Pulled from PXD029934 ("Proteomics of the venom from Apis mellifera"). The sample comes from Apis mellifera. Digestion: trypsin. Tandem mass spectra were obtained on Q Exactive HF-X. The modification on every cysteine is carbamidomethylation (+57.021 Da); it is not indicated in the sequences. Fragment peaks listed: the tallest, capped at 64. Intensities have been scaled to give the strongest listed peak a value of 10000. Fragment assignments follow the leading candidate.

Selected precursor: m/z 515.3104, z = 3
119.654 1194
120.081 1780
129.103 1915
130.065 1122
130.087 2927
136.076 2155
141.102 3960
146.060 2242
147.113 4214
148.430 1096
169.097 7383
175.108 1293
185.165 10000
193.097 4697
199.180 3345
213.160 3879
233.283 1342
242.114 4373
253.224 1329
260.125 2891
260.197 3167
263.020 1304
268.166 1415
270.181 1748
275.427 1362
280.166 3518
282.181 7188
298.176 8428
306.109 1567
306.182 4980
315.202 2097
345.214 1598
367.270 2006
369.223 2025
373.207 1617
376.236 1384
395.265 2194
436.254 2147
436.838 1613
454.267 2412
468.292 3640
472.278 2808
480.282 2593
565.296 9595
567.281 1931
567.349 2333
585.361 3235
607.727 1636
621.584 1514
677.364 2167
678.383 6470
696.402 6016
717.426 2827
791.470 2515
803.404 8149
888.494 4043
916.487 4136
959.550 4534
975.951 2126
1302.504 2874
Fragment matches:
y1: 147.11
y2: 260.20
y4: 565.30
y5: 678.38
y6: 791.47
y8: 959.55
y8++: 480.28
b2: 213.16
b5: 472.28
b6: 585.36
y1-H2O: 129.10
y1-NH3: 130.09
b5-H2O: 454.27
b6-H2O: 567.35
a2: 185.17
int TTG-H2O: 242.11
int TTG: 260.13
int GLP: 268.17
int LPA: 282.18
int LTTG: 373.21
int LPAL: 395.27
Match: VLTTGLPALISW(+31.99)IK, probable
Elemental formula: C73H122N16O20; Bond coverage: 8 of 13; From protein: Melittin (MELT, P01501); Organism: Apis mellifera; Observed mass: 1542.909 Da; Order not shown by the fragments: V1-L2, T3-G5, P7-A8, S11-W12